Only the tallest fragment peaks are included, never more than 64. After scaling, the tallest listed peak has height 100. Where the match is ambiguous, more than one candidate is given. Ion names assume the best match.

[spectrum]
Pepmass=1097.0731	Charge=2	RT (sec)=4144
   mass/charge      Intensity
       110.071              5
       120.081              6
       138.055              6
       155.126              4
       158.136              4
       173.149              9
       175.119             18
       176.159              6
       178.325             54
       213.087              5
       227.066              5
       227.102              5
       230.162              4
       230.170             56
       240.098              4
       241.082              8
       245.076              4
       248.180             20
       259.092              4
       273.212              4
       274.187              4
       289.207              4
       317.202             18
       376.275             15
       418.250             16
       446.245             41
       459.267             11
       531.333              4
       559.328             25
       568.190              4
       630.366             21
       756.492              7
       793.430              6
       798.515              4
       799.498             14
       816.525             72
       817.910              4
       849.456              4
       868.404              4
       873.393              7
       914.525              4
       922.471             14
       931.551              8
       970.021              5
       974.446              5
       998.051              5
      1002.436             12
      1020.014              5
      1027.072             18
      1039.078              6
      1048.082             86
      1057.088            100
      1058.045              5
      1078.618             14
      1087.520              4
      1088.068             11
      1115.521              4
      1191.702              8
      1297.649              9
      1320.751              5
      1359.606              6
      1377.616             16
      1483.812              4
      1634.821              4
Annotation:
175.119: y1 +R
274.187: y2 +V
459.267: y4 +GQ
816.525: y5 +K(tmt)
931.551: y6 +D
1078.618: y7 +F
1191.702: y8 +I
1320.751: y9 +E
1634.821: y11 +AY(ph)
817.910: y11++
317.202: b1 +(tmt)-S
446.245: b2 +E
559.328: b3 +L
630.366: b4 +A
873.393: b5 +Y(ph)
1002.436: b6 +E
1115.521: b7 +I
1377.616: b9 +FD
799.498: y5-NH3
914.525: y6-NH3
1359.606: b9-H2O
289.207: a1
418.250: a2
531.333: a3
974.446: a6
1087.520: a7
1048.082: parent-H3PO4++
1088.068: parent-H2O++
120.081: imm. F
230.170: tag ion
Matches: {"(tmt)-SELAY(ph)EIFDK(tmt)GQVR": "99%"}
Intensity explained: 58%
Bond coverage: 12 of 13
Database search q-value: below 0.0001
Taxon: Mus musculus
Precursor neutral mass: 2192.132 Da
Order taken from the database: G11-Q12

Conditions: The sample comes from Mus musculus. Sample conditions: strain: C57BL/6J; material: quadriceps muscle; extract: TiO2 phosphopeptide enrichment (acetyl-lysine flow-through); sex: male; mixed groups: young, aged, aged + Corylin, pooled reference. Proteolysis was carried out with trypsin. Spectra from Orbitrap Fusion Lumos.